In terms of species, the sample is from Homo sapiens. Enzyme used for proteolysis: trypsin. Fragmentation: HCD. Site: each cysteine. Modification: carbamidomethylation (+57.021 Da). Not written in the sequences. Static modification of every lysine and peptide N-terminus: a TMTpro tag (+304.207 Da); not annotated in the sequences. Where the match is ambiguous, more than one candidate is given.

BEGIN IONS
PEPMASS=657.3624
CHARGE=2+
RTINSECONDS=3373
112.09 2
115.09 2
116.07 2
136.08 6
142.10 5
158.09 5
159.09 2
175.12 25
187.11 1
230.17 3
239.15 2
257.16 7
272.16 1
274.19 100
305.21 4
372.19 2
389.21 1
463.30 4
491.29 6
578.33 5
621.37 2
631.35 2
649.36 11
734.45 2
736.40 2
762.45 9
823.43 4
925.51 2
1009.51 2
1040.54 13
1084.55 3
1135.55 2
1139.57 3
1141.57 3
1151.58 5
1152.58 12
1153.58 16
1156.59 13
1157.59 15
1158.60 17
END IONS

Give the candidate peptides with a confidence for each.
1) WSALYDVR (99%)

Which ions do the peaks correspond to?
175.12 (y1), 274.19 (y2), 389.21 (y3), 736.40 (y6), 823.43 (y7), 491.29 (b1), 578.33 (b2), 649.36 (b3), 762.45 (b4), 925.51 (b5), 1040.54 (b6), 158.09 (y1-NH3), 257.16 (y2-NH3), 372.19 (y3-NH3), 631.35 (b3-H2O), 463.30 (a1), 621.37 (a3), 734.45 (a4), 272.16 (int SAL), 112.09 (R-NH3 immonium), 136.08 (Y immonium), 159.09 (W immonium), 305.21 (tag ion)

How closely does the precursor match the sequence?
That is an error of +0.2 ppm, since the calculated m/z is 657.3623.

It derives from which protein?
Ubiquitin-conjugating enzyme E2 C (UBE2C, O00762), residues 122 to 129.

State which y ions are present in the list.
y1, y2, y3, y6 and y7.